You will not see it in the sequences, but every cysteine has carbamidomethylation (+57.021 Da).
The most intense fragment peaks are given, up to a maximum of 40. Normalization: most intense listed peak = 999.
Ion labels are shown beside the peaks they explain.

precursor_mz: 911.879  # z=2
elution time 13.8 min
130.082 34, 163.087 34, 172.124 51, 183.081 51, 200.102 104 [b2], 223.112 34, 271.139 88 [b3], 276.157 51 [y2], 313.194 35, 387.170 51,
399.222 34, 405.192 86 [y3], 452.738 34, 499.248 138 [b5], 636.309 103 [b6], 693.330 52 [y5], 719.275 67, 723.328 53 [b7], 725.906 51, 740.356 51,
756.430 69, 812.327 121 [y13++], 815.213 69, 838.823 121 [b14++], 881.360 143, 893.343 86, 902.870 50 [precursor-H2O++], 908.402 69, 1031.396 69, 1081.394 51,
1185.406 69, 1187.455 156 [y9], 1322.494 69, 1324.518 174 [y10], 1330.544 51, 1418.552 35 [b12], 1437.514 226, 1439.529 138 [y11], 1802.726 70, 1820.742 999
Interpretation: AQALDHSCSCCKEEK
How sure: 99%
Chemical formula: C70H115N23O28S3
Monoisotopic mass: 1821.7444 Da
Share of listed intensity explained: 36%
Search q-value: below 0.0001
Protein match: Mucin-2 (MUC2, Q02817)
Location: 5222-5236
Organism: Homo sapiens
Measured neutral mass: 1821.743 Da

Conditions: Organisms in this study: Homo sapiens and Trypanosoma cruzi cruzi. The proteins had been digested by trypsin. MS used: TripleTOF 6600.